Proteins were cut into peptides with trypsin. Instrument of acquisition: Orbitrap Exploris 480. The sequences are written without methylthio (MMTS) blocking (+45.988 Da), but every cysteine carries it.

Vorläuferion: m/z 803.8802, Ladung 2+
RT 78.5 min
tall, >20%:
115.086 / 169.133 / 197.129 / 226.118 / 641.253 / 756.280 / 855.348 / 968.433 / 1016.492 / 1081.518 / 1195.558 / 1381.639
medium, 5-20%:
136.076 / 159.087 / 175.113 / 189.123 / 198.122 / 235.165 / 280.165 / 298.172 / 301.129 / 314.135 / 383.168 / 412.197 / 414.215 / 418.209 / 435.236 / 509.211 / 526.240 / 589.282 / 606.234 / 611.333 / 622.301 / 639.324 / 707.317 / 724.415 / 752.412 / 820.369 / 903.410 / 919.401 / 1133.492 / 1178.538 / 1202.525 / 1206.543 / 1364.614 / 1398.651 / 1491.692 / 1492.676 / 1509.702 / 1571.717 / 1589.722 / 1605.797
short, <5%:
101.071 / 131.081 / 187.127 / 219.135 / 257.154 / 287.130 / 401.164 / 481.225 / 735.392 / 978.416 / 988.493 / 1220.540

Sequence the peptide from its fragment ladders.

Converting the precursor at m/z 803.8802 (2+) to neutral mass gives 1605.746 Da.

With water plus a proton (19.018) as the starting point, the y ladder from the C-terminus reads:
y(n) 435.236: +416.218 = a stretch of undetermined residues
y(n) 641.253: +206.017 = possibly C(+45.99) + G
y(n) 756.280: +115.027 = D
y(n) 855.348: +99.068 = V
y(n) 968.433: +113.085 = L/I
y(n) 1081.518: +113.085 = L/I
y(n) 1195.558: +114.040 = N
y(n) 1381.639: +186.081 = W
y(n) 1509.702: +128.063 = Q
What is left from the last y ion to MH+: 97.05 = P

Stepping through the b ions from the N-terminus, beginning from a proton (1.007):
b2 226.118: +225.111 = possibly P + Q
b3 412.197: +186.079 = W
b4 526.240: +114.043 = N
b5 639.324: +113.084 = L/I
b6 752.412: +113.088 = L/I

Sequence with mass gaps: PQWNLLVD<gap 206.017><gap 416.218>. L is written for L/I.

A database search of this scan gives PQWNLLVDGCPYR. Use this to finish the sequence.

The gap of 206.017 is GC[Methylthio], calculated 206.018.
The gap of 416.218 is PYR, calculated 416.217.
Whole peptide: calculated 1605.743 Da, measured 1605.746.

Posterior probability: 99%
Fragment assignments: 1381.64 y11 | 641.25 y5 | 226.12 b2 | 968.43 y8 | 1195.56 y10 | 855.35 y7 | 1081.52 y9 | 756.28 y6 | 526.24 b4 | 198.12 a2 | 639.32 b5 | 418.21 y3-NH3 | 412.20 b3 | 1492.68 y12-NH3 | 435.24 y3 | 752.41 b6 | 1491.69 y12-H2O | 1509.70 y12 | 509.21 b4-NH3 | 611.33 a5 | 301.13 internal-WN | 589.28 y10-H2O++ | 622.30 b5-NH3 | 724.42 a6 | 1364.61 y11-NH3 | 136.08 imm. Y | 414.22 internal-WNL | 1178.54 y10-NH3 | 101.07 imm. Q